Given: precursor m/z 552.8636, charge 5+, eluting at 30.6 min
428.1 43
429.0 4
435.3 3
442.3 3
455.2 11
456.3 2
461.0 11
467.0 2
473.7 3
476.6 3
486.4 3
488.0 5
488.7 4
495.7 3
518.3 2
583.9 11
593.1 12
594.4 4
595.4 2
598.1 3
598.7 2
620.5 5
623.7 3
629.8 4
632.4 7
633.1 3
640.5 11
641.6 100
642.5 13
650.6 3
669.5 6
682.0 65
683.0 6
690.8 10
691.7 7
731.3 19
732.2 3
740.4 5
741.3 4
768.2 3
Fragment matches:
- 428.1: y11^3+
- 461.0: y12^3+ or b11^3+
- 583.9: b9^2+
- 593.1: y10^2+
- 640.5: b10^2+
- 641.6: y11^2+
- 690.8: y12^2+ or b11^2+
- 731.3: b12-H2O^2+
Candidates:
1) LLH[Carbamidomethyl]GHM[Oxidation]DEC[Carbamidomethyl]LTVPSGEHGEEQRR, 10%
2) LLHGH[Carbamidomethyl]M[Oxidation]DEC[Carbamidomethyl]LTVPSGEHGEEQRR, 10%
3) [Carbamidomethyl]-LLHGHM[Oxidation]DEC[Carbamidomethyl]LTVPSGEHGEEQRR, 10%
These differ only in where the modification sits.

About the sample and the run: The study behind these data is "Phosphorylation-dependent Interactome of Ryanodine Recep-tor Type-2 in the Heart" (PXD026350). Sample species: Mus musculus. Experimental condition: material: heart ventricle lysate. The protease here was trypsin. MS2 spectra: CID, acquired on LTQ Orbitrap Discovery. Expect fragment mass errors of up to 0.5 m/z.